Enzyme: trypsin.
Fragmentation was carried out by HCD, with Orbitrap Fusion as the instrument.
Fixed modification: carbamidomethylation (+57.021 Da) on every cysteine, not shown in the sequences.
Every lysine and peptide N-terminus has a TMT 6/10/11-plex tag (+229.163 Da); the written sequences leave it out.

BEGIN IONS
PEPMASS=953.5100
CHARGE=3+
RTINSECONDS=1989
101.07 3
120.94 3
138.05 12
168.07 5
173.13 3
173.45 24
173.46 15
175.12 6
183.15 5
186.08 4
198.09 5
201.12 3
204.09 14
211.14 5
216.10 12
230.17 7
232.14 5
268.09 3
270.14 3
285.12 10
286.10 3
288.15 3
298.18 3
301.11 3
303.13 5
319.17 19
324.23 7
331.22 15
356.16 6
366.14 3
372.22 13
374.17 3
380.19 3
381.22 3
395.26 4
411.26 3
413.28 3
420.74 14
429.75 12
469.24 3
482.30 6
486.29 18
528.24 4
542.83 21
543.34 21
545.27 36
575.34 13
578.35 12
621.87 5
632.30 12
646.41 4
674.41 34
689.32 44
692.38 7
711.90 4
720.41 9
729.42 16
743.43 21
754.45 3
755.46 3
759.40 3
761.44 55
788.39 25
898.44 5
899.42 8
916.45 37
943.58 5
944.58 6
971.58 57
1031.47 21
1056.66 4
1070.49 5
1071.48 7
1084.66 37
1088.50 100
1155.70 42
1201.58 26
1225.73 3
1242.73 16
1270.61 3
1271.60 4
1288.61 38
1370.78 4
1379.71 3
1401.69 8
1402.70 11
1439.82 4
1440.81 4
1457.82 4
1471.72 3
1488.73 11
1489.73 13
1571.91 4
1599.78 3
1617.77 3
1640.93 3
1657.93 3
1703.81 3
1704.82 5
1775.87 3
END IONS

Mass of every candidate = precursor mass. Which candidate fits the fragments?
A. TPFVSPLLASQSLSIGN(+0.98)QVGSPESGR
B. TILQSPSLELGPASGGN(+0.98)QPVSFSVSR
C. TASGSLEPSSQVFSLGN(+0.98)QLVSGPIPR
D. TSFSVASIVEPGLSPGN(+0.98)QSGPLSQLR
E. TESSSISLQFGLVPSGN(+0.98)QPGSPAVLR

Option A: TPFVSPLLASQSLSIGN(+0.98)QVGSPESGR.

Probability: 0.99
Explained peaks:
101.07	imm Q
173.13	internal-SL-CO
175.12	y1
183.15	internal-PL-CO
201.12	internal-SL
211.14	internal-PL
216.10	y4-NH3^2+
230.17	tag ion
232.14	y2
270.14	internal-SLS-H2O
285.12	internal-SQS-H2O
288.15	internal-SLS
298.18	internal-SPL
301.11	internal-GN(+0.98)Q
303.13	internal-SQS
319.17	y3
324.23	internal-PLL
331.22	b1
374.17	internal-ASQS
395.26	internal-PLLA
411.26	internal-SPLL
482.30	internal-PLLAS
528.24	y5-NH3
545.27	y5
575.34	b3
632.30	y6
646.41	a4
674.41	b4
689.32	y7
743.43	b5-H2O
761.44	b5
788.39	y8
898.44	y9-H2O
899.42	y9-NH3
916.45	y9
943.58	a7
971.58	b7
1031.47	y10
1056.66	a8
1070.49	y11-H2O
1071.48	y11-NH3
1084.66	b8
1088.50	y11
1155.70	b9
1201.58	y12
1242.73	b10
1270.61	y13-H2O
1288.61	y13
1370.78	b11
1401.69	y14
1402.70	y14 isotope
1439.82	b12-H2O
1440.81	b12-H2O isotope
1457.82	b12
1488.73	y15
1489.73	y15 isotope
1657.93	b14
1703.81	y17
1704.82	y17 isotope